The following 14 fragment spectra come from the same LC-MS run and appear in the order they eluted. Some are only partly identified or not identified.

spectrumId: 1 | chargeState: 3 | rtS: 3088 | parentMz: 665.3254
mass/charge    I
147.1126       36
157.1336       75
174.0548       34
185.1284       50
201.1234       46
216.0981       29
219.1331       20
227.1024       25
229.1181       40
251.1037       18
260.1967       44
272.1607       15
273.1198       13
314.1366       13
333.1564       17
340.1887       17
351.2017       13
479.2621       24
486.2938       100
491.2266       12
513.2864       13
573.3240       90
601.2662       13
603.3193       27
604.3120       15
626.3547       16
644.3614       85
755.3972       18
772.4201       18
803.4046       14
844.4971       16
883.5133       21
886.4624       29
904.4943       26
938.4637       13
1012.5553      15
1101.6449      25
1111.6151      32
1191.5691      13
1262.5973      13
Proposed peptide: ALSQGFQASW(+31.99)NQASPEIK - 0.90
Modifications: dioxidation on W10; Matched intensity: 69%; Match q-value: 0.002; Order taken from the database: A1-L2, Q4-F6, S9-W10, P15-E16
Fragment assignments: y1 147.1126, a2 157.1336, b2 185.1284, int LS 201.1234, int SQ 216.0981, int PE 227.1024, y2 260.1967, b3 272.1607, int SQG 273.1198, int SPE 314.1366, int QGF 333.1564, int PEI 340.1887, y4 486.2938, y5 573.3240, b6 604.3120, y6-H2O 626.3547, y6 644.3614, y7-NH3 755.3972, y7 772.4201, b8 803.4046, y8 886.4624, y10 1191.5691, y11 1262.5973

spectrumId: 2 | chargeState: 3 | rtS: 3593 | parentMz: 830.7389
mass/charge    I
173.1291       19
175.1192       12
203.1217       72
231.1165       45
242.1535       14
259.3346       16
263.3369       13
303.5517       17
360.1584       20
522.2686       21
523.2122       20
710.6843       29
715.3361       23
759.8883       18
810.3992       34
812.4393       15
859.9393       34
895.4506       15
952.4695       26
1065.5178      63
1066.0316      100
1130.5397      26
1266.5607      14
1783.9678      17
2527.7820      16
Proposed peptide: MVEPENAVTVTALRPEDDYSPR picked at isotope +1 - 0.85
Modifications: none; Matched intensity: 55%; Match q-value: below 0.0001; Order taken from the database: M1-V2, P4-E5, V10-D18, Y19-P21
Fragment assignments: y1 175.1192, a2 203.1217, b2 231.1165, b3 360.1584, y4 522.2686, y19³⁺ 710.6843, y13²⁺ 759.8883, y14²⁺ 810.3992, y15²⁺ 859.9393, y16²⁺ 895.4506, y17²⁺ 952.4695, y19²⁺ 1065.5178

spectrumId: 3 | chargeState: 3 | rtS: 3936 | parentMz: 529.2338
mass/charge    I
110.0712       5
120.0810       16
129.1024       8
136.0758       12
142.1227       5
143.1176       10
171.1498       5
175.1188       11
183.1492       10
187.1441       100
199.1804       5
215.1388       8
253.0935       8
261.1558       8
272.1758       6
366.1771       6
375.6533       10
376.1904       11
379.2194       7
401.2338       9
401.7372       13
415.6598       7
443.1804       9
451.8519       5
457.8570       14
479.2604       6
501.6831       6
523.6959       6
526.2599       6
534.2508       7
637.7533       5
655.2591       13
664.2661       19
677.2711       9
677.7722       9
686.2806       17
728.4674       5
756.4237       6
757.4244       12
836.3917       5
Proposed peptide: TIPIDGDYFSYTR and a calcium ion in place of two protons (+37.947 Da), position not fixed by the fragments - 0.90
Fragment assignments: immonium F 120.0810, immonium Y 136.0758, y1 175.1188, a2 187.1441, b2 215.1388, y11³⁺ 457.8570, y8²⁺ 523.6959, y4 526.2599, y10²⁺ 637.7533, y11-H2O²⁺ 677.2711, y11-NH3²⁺ 677.7722, y11²⁺ 686.2806, y6 836.3917

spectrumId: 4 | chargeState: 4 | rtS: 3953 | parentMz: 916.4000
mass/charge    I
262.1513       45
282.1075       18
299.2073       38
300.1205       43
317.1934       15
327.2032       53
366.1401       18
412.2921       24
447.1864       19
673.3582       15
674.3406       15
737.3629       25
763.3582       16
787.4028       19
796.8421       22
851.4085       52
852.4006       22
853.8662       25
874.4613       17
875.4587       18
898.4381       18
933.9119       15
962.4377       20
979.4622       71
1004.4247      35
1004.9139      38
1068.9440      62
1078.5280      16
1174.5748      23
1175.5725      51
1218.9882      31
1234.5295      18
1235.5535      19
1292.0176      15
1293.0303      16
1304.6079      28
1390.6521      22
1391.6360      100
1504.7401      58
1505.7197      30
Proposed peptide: GGYHYYHNLETQEGGWDEPSDFVQNSM(+15.99)QLSR picked at isotope +2 - 0.90
Modifications: oxidation on M27; Matched intensity: 42%; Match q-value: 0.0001; Order taken from the database: G1-E10, T11-E13, W16-D17, P19-F22, S26-L29, S30-R31
Fragment assignments: y2 262.1513, int PSD-H2O 282.1075, int PSD 300.1205, int PSDF 447.1864, y6 737.3629, y7-CH4SO 787.4028, b13²⁺ 796.8421, y7 851.4085, b15²⁺ 853.8662, y8-NH3 962.4377, y8 979.4622, b17²⁺ 1004.4247, b18²⁺ 1068.9440, y9 1078.5280, b10 1234.5295, b22²⁺ 1292.0176

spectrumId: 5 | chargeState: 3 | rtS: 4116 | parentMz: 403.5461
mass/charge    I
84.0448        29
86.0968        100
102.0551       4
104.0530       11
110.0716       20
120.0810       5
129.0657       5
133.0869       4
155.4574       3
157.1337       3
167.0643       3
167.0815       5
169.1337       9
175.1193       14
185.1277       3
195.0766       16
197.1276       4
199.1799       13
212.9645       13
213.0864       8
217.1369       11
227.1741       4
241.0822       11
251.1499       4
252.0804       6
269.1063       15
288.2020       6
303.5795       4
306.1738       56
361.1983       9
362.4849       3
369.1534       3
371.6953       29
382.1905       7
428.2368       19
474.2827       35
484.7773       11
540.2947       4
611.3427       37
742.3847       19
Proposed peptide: QPASRGADHLR picked at isotope +1 - 0.40
Fragment assignments: immonium Q-NH3 84.0448, immonium L/I 86.0968, immonium H 110.0716, y1 175.1193, y2 288.2020, b5 540.2947

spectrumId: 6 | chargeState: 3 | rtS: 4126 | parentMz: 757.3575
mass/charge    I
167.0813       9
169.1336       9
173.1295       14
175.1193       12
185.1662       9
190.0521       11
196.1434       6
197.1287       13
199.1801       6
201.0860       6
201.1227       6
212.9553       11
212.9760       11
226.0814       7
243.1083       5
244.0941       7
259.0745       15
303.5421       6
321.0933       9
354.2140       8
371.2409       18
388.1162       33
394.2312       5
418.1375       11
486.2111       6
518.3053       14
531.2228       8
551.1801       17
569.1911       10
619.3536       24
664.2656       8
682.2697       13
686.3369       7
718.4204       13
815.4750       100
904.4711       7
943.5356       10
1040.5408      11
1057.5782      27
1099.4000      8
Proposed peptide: EM(+15.99)EYIC(+71.04)NELNQPVTFPVR picked at isotope +1 - 0.99
Modifications: oxidation on M2 and propionamide on C6; Matched intensity: 79%; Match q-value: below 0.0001; Order taken from the database: E1-Y4, C6-E8, P16-V17
Fragment assignments: int PV-CO 169.1336, int VT-CO 173.1295, y1 175.1193, int PV 197.1287, int VT 201.1227, int NE-H2O 226.0814, int NQ 243.1083, int NE 244.0941, b2-H2O 259.0745, y3-NH3 354.2140, y3 371.2409, b3-H2O 388.1162, int C(+71.04)NE 418.1375, y4 518.3053, int IC(+71.04)NE 531.2228, b4-H2O 551.1801, b4 569.1911, y5 619.3536, b5-H2O 664.2656, b5 682.2697, y6 718.4204, y7 815.4750, y8 943.5356, y9-NH3 1040.5408, y9 1057.5782, b8 1099.4000

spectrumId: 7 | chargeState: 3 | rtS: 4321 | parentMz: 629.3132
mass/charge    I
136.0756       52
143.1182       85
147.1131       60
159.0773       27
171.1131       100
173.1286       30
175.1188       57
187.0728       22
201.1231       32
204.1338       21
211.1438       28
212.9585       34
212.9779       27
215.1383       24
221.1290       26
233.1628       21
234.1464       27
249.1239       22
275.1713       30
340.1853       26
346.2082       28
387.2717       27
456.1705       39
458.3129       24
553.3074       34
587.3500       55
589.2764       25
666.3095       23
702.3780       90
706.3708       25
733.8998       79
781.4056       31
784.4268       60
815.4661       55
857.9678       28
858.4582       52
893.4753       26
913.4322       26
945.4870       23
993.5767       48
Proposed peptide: GTEGEPLEEQLDEALVR picked at isotope +1 - 0.99
Modifications: none; Matched intensity: 29%; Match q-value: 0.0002; Order taken from the database: G1-T2, E3-E5, P6-Q10, L15-V16
Fragment assignments: b2 159.0773, y1 175.1188, int EPL 340.1853, y3 387.2717, b5-H2O 456.1705, y4 458.3129, y5 587.3500, b7-H2O 666.3095, y6 702.3780, y12²⁺ 706.3708, y7 815.4661

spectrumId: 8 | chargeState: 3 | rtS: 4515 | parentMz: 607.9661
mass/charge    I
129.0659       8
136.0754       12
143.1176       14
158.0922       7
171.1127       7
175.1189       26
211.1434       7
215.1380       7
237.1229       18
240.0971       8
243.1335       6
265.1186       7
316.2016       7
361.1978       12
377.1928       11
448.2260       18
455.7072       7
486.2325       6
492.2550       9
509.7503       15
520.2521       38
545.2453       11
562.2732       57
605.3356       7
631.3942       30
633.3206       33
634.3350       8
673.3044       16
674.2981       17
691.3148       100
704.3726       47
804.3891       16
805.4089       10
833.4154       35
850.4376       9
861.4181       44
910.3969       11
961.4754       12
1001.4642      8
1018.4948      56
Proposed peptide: E(-18.01)SLAHLAEQGLENSWR - 0.30 or ES(-18.01)LAHLAEQGLENSWR - 0.30 or ESLAHLAE(-18.01)QGLENSWR - 0.25
Fragment assignments (first sequence): int GL-CO 143.1176, y1-NH3 158.0922, int GL 171.1127, y1 175.1189, int LE-CO 215.1380, int LE 243.1335, y2 361.1978, y3 448.2260, a5 492.2550, b10²⁺ 509.7503, b5 520.2521, y4-NH3 545.2453, y4 562.2732, y5-H2O 673.3044, y5 691.3148, b7 704.3726, b8 833.4154, y7 861.4181, b9 961.4754, b10-NH3 1001.4642, b10 1018.4948

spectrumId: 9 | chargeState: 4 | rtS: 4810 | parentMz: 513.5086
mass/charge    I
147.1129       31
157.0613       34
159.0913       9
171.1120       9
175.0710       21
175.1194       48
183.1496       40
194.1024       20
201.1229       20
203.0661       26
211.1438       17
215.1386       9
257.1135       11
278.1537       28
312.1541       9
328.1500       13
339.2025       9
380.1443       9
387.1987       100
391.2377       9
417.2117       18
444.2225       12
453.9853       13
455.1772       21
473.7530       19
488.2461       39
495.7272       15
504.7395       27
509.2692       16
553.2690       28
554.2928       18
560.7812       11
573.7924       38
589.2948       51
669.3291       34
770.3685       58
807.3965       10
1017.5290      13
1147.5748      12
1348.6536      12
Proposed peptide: SDPIQELHDLAEITTPDR picked at isotope +1 - 0.90
Modifications: none; Matched intensity: 33%; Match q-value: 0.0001; Order taken from the database: S1-D2, P3-I13, P16-D17
Fragment assignments: a2 175.0710, y1 175.1194, y3²⁺ 194.1024, b2 203.0661, int PIQ 339.2025, y3 387.1987, y4 488.2461, y5 589.2948

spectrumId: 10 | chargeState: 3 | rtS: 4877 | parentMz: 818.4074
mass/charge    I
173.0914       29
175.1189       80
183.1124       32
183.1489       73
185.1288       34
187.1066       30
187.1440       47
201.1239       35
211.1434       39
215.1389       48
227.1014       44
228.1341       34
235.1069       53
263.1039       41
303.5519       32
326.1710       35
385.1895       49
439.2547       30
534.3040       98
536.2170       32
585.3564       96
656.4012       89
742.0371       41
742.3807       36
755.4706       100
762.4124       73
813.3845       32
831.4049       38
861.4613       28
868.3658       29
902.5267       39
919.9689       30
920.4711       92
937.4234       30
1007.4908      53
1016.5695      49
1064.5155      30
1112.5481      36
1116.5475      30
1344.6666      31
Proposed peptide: AEN(+0.98)GLLMTPC(+71.04)YTANFVAPEVLK - 0.75
Fragment assignments: a2 173.0914, int PEV 326.1710, int PEVL 439.2547, int TPC(+71.04)Y 536.2170, y5 585.3564, y6 656.4012, y7 755.4706, b8-H2O 813.3845, b8 831.4049, y8 902.5267, y9 1016.5695

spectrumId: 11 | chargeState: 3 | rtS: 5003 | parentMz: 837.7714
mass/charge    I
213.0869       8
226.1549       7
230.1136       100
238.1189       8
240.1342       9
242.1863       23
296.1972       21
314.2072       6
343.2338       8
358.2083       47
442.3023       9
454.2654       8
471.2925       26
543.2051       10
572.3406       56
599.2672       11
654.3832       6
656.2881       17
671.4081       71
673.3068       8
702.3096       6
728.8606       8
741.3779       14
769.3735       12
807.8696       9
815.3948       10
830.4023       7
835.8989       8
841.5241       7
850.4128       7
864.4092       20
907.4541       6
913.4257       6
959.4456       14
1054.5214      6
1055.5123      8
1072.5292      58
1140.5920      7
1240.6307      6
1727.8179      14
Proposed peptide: KLTTNILGGC(+71.04)IQ(+0.98)MVLGQIEDHR - 0.30 or KLTTNILGGC(+71.04)IQMVLGQ(+0.98)IEDHR - 0.25
Fragment assignments (first sequence): b2 242.1863, b3 343.2338, b6-NH3 654.3832, b6 671.4081, y14²⁺ 835.8989, y15²⁺ 864.4092, y15 1727.8179

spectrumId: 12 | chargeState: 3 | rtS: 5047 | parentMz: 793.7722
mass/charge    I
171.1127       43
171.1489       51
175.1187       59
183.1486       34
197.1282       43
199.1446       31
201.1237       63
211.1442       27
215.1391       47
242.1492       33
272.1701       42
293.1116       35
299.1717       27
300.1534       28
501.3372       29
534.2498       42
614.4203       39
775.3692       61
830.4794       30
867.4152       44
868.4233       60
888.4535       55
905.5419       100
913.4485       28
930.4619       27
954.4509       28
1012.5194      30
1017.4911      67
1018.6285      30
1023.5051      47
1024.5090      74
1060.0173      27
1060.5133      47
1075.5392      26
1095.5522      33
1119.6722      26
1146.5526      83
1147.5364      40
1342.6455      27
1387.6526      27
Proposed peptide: FRLENDLEELTLYQIQLLK picked at isotope +1 - 0.99
Modifications: none; Matched intensity: 24%; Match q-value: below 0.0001; Order taken from the database: F1-D6, E9-L10, Y13-Q14, Q16-K19
Fragment assignments: y4 501.3372, y5 614.4203, b6 775.3692, b7 888.4535, y7 905.5419, b8 1017.4911, y8 1018.6285, y9 1119.6722

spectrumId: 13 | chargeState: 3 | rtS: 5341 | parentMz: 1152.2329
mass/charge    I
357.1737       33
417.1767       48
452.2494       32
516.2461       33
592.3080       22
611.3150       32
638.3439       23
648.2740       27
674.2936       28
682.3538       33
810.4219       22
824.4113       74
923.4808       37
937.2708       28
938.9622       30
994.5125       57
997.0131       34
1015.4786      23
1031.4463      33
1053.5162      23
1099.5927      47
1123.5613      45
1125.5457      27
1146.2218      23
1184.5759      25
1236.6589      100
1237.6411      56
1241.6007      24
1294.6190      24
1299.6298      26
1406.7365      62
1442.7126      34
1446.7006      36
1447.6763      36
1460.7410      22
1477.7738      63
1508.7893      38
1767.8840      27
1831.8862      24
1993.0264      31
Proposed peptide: LENIWDEMPLYFAPSSLFDLNFQAGFLM(+15.99)K picked at isotope +2 - 0.90
Modifications: oxidation on M28; Matched intensity: 17%; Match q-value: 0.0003; Order taken from the database: L1-N3, I4-M8, P9-L17, D19-F22, G25-K29
Fragment assignments: b3 357.1737, b4-H2O 452.2494, y5 611.3150, y6 682.3538, y7 810.4219, b8 1031.4463, y11 1299.6298, y12 1446.7006

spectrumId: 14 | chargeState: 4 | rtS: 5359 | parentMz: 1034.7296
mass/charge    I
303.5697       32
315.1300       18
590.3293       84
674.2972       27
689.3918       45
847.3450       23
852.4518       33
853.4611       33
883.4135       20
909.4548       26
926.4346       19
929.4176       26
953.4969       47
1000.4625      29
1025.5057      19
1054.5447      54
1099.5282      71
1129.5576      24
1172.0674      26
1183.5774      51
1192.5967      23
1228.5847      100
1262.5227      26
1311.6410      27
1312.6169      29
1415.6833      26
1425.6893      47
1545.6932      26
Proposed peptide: TDIIDHSFAVEWMQDFEAFQDALNQETTYVSNLTR picked at isotope +1 - 0.80
Fragment assignments: int QDA 315.1300, y5 590.3293, y6 689.3918, y7 852.4518, y7 iso1 853.4611, b8 929.4176, y8 953.4969, b9 1000.4625, y9 1054.5447, b10 1099.5282, y10 1183.5774, b11 1228.5847, y11 1311.6410, y12 1425.6893, b13 1545.6932

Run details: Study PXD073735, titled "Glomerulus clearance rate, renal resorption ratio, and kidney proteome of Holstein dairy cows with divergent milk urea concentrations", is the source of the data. Organism of origin: Bos taurus. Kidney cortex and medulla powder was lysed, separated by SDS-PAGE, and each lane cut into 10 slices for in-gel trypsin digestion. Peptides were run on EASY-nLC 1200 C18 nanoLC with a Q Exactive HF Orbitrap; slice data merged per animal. Sample details: strain: German Holstein; material: kidney cortex and medulla; medium: total mixed ration, 15% crude protein. Digestion enzyme: trypsin. MS used: Q Exactive HF.